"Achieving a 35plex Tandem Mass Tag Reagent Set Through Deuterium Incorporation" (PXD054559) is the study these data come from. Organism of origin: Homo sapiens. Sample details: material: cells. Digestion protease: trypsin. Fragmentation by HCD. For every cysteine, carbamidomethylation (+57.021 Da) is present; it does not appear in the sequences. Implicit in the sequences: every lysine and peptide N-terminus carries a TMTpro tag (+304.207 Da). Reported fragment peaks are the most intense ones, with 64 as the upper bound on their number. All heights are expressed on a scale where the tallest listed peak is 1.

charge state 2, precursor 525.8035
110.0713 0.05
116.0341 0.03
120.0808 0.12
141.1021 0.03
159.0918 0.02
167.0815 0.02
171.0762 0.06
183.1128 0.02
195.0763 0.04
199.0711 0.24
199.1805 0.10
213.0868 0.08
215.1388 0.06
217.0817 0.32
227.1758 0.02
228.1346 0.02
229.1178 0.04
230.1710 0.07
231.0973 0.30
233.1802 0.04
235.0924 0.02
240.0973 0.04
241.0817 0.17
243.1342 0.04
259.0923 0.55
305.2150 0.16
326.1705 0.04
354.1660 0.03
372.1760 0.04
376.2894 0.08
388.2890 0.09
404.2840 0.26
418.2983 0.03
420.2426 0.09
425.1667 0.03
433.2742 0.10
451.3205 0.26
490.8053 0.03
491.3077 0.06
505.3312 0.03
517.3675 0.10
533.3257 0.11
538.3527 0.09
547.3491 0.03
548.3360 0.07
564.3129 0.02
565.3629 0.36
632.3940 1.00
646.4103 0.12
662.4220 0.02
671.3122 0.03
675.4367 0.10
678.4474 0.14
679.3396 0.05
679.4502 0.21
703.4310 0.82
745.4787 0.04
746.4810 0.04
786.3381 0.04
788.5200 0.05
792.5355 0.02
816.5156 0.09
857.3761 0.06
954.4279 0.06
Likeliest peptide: VLDALES
Chance of being right: 80%
Measured neutral mass: 1049.592 Da
Fragment matches:
235.0924,y2
404.2840,b1
517.3675,b2
632.3940,b3
703.4310,b4
816.5156,b5
217.0817,y2-H2O
376.2894,a1
675.4367,a4
788.5200,a5
305.2150,tag ion